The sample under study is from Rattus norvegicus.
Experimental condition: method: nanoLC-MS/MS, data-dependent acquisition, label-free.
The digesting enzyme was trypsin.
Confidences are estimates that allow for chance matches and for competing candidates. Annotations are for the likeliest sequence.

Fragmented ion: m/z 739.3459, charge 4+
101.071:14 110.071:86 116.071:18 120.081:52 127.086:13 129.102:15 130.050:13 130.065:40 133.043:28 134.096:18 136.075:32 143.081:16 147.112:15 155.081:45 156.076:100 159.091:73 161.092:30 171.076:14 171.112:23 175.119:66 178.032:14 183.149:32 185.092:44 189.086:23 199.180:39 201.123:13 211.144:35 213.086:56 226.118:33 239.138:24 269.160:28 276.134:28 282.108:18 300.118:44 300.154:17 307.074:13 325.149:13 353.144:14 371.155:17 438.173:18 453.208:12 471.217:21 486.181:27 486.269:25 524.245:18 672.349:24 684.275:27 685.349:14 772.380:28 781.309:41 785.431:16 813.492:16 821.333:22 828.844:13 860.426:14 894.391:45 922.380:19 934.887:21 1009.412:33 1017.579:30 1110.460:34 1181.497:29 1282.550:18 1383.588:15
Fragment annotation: 175.119 = y1 +R; 453.208 = y3 +YD; 524.245 = y4 +A; 684.275 = y5 +C[Carbamidomethyl]; 821.333 = y6 +H; 922.380 = y7 +T; 1009.412 = y8 +S; 1110.460 = y9 +T; 1181.497 = y10 +A; 1282.550 = y11 +T; 1383.588 = y12 +T; 828.844 = y15^2 +SAD; 934.887 = y17^2 +PD; 189.086 = b2 +TS; 860.426 = b7; 171.076 = b2-18; 161.092 = a2; 282.108 = int. PDS-18; 300.118 = int. PDS; 371.155 = int. PDSA; 486.181 = int. PDSAD; 486.269 = int. PIFQ; 672.349 = int. PIFQW; 785.431 = int. PIFQWL; 101.071 = Q immonium; 110.071 = H immonium; 120.081 = F immonium; 133.043 = C(cam) immonium; 136.075 = Y immonium; 159.091 = W immonium
Suggested sequence: TSPIFQWLIPDSADTTATSTHC[Carbamidomethyl]AYDR
Certainty: confident, 99%
Modified residues: carbamidomethylation on C22
Error: -0.3 ppm
Share of listed intensity explained: 48%
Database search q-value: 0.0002
Measured neutral mass: 2953.354 Da
Stretches of unproven order: T1-S2, P3-W7, P10-D11, S12-D14, Y24-D25